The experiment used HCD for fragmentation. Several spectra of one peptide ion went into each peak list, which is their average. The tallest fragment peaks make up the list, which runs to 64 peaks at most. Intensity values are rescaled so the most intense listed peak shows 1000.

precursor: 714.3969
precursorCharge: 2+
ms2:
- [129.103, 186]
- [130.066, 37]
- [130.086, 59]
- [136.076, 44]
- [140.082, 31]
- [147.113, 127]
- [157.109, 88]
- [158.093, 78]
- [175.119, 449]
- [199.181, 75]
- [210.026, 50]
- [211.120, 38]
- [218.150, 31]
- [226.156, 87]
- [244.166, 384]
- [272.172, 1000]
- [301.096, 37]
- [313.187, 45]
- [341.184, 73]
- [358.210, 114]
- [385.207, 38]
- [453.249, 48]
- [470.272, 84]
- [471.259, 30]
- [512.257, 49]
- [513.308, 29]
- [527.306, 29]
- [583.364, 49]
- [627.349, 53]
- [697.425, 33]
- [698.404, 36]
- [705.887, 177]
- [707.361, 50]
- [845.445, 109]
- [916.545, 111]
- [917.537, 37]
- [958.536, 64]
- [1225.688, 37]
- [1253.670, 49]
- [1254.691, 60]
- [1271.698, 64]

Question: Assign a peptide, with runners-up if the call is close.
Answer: RAIEIPVHHAER 99%

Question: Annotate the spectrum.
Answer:
157.109 y1-18
158.093 y1-17
175.119 y1
211.120 b2-17
453.249 b4-17
470.272 b4
471.259 y8-17^2
512.257 y4
527.306 b9^2
583.364 b5
627.349 b11^2
705.887 prec-17^2
845.445 y7
916.545 b8
917.537 b8+i
958.536 y8
1225.688 a11
1253.670 b11
1254.691 y11-17
1271.698 y11